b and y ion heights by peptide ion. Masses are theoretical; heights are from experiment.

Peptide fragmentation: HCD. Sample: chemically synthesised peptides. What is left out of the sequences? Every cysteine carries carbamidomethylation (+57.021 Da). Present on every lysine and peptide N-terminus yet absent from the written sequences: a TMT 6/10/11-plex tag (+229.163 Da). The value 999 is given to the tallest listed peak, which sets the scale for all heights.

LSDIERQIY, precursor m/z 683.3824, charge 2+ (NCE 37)
mz[182.081]=100 <y_1>
mz[295.165]=20 <y_2>
mz[343.254]=160 <b_1>
mz[430.286]=50 <b_2>
mz[472.274]=370 <b_6^2+>
mz[536.303]=210 <b_7^2+>
mz[545.313]=999 <b_3>
mz[579.325]=260 <y_4>
mz[592.845]=100 <b_8^2+>
mz[658.397]=490 <b_4>
mz[708.367]=70 <y_5>
mz[787.440]=400 <b_5>
mz[821.452]=679 <y_6>
mz[936.479]=80 <y_7>
mz[943.541]=70 <b_6>
mz[1023.511]=310 <y_8>

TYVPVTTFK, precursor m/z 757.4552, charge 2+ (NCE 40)
mz[376.276]=999 <y_1>
mz[523.344]=460 <y_2>
mz[593.350]=599 <b_3>
mz[624.392]=340 <y_3>
mz[690.402]=80 <b_4>
mz[725.440]=500 <y_4>
mz[789.471]=110 <b_5>
mz[824.508]=80 <y_5>
mz[890.518]=70 <b_6>
mz[921.561]=529 <y_6>

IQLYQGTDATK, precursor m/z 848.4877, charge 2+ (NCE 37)
mz[343.254]=629 <b_1>
mz[376.276]=410 <y_1>
mz[471.313]=999 <b_2>
mz[477.323]=240 <y_2>
mz[548.361]=709 <y_3>
mz[584.397]=539 <b_3>
mz[663.387]=140 <y_4>
mz[747.460]=330 <b_4>
mz[821.457]=370 <y_6>
mz[875.519]=210 <b_5>
mz[949.515]=160 <y_7>
mz[1033.588]=40 <b_7>
mz[1112.578]=240 <y_8>
mz[1148.615]=210 <b_8>
mz[1219.652]=50 <b_9>
mz[1225.663]=110 <y_9>
mz[1320.700]=30 <b_10>
mz[1353.721]=100 <y_10>

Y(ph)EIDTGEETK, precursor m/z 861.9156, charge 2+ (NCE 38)
mz[376.276]=509 <y_1>
mz[473.200]=400 <b_1>
mz[477.323]=539 <y_2>
mz[602.242]=669 <b_2>
mz[606.366]=320 <y_3>
mz[715.327]=290 <b_3>
mz[735.409]=80 <y_4>
mz[792.430]=320 <y_5>
mz[830.353]=999 <b_4>
mz[893.478]=719 <y_6>
mz[931.401]=100 <b_5>
mz[988.423]=80 <b_6>
mz[1008.505]=270 <y_7>
mz[1117.465]=170 <b_7>
mz[1121.589]=160 <y_8>
mz[1246.508]=150 <b_8>
mz[1250.631]=90 <y_9>
mz[1347.555]=40 <b_9>